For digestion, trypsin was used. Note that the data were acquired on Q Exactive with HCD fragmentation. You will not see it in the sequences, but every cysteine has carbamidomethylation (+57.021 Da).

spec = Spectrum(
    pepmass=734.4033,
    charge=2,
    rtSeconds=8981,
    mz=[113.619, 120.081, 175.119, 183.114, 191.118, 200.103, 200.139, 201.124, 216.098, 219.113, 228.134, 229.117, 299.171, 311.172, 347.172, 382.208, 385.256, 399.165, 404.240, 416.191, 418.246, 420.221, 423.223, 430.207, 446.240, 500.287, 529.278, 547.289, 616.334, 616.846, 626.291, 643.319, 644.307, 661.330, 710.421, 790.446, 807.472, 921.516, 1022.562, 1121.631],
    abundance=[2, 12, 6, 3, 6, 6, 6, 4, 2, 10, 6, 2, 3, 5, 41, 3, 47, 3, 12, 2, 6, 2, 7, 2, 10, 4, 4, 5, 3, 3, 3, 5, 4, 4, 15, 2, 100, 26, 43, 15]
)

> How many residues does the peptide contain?
It contains 13 residues.

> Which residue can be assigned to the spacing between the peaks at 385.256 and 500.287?
Measured gap 115.031 versus residue mass 115.027: a match to aspartate (D).

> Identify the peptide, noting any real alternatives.
#1 FAQVTNPPIDPLR - firm, 99%

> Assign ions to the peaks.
{"175.119": "y1", "385.256": "y3", "500.287": "y4", "710.421": "y6", "807.472": "y7", "404.240": "y7^2", "921.516": "y8", "1022.562": "y9", "1121.631": "y10", "219.113": "b2", "347.172": "b3", "446.240": "b4", "547.289": "b5", "661.330": "b6", "790.446": "y7-NH3", "529.278": "b5-H2O", "643.319": "b6-H2O", "644.307": "b6-NH3", "191.118": "a2", "418.246": "a4", "183.114": "VT-H2O internal", "200.103": "AQ internal", "200.139": "QV-CO internal", "201.124": "VT internal", "216.098": "TN internal", "228.134": "QV internal", "229.117": "ID internal", "299.171": "AQV internal", "423.223": "PPID internal", "120.081": "immonium F"}

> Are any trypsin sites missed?
No site was missed.